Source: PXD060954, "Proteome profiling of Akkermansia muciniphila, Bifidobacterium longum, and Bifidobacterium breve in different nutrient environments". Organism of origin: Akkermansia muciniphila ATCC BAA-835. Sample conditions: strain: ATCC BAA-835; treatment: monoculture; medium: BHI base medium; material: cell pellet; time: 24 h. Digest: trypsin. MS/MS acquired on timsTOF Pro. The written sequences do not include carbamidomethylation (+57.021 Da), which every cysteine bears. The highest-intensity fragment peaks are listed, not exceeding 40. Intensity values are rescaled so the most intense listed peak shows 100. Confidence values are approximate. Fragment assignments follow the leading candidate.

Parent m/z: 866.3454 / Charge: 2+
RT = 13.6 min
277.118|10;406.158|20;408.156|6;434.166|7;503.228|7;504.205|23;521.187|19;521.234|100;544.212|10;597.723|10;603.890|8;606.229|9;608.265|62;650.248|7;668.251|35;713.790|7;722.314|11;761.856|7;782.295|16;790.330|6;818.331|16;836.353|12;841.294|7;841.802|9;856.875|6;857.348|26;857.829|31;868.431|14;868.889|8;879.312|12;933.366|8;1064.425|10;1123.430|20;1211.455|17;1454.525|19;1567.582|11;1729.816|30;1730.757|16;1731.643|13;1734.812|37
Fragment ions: 277.12 (b2), 406.16 (b3), 504.21 (y4-NH3), 521.19 (b4), 521.23 (y4), 608.27 (y5), 650.25 (b5-H2O), 668.25 (b5), 722.31 (y6), 782.30 (b6), 818.33 (y7-H2O), 836.35 (y7), 857.35 (p-H2O++), 857.83 (p-NH3++), 879.31 (b7-NH3), 933.37 (y8-NH3), 1064.43 (y9), 1211.46 (b10), 1454.53 (b12-NH3), 1567.58 (b13-H2O)
Interpretation: FEEDFNNNNSPYNQ (99%)
Elemental formula: C74H98N20O29
Calculated monoisotopic mass: 1730.6809 Da
Matched intensity: 66%
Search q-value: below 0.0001
Stretches of unproven order: F1-E2, P11-Q14